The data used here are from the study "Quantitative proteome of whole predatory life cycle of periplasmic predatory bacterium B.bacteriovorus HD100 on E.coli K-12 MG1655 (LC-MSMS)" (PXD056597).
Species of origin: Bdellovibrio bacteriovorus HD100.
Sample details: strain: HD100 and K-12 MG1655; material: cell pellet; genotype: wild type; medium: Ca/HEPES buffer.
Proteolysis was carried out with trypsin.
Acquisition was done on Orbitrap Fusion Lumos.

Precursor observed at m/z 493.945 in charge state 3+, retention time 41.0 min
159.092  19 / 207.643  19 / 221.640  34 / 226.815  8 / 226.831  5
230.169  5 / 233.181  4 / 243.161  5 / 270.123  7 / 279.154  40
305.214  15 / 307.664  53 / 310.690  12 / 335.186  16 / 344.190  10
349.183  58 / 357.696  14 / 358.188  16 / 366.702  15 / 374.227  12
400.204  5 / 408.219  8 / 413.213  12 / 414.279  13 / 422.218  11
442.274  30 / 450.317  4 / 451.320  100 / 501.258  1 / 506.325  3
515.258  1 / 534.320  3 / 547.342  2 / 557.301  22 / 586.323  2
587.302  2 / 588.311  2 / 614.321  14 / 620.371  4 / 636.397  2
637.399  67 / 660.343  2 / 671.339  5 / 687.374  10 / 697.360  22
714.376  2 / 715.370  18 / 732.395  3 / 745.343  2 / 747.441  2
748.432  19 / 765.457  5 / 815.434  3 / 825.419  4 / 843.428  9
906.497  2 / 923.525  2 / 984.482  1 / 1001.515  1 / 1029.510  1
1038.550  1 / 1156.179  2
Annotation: {"159.092": "immonium W", "221.640": "b1^2", "279.154": "b2^2", "305.214": "whole tag", "307.664": "b3^2", "310.690": "y2-17^2", "349.183": "b4-18^2", "358.188": "b4^2", "413.213": "b5-18^2", "414.279": "a1", "422.218": "b5^2", "442.274": "b1", "451.320": "y1", "515.258": "b6^2", "557.301": "b2", "586.323": "a3", "614.321": "b3", "620.371": "y2-17", "637.399": "y2", "687.374": "a4", "697.360": "b4-18", "715.370": "b4", "748.432": "y3-17", "765.457": "y3", "815.434": "a5", "825.419": "b5-18", "843.428": "b5", "906.497": "y5-17", "923.525": "y5", "1001.515": "a6", "1029.510": "b6", "1038.550": "y6"}
ID: [TMTpro]-HDGTQWK[TMTpro] (99%)
Modifications: a TMTpro tag on the N-terminus and a TMTpro tag on K7 | Formula: C54[13C]14H104N14[15N]4O18 | Calculated monoisotopic mass: 1478.8127 Da | Precursor neutral mass: 1478.813 Da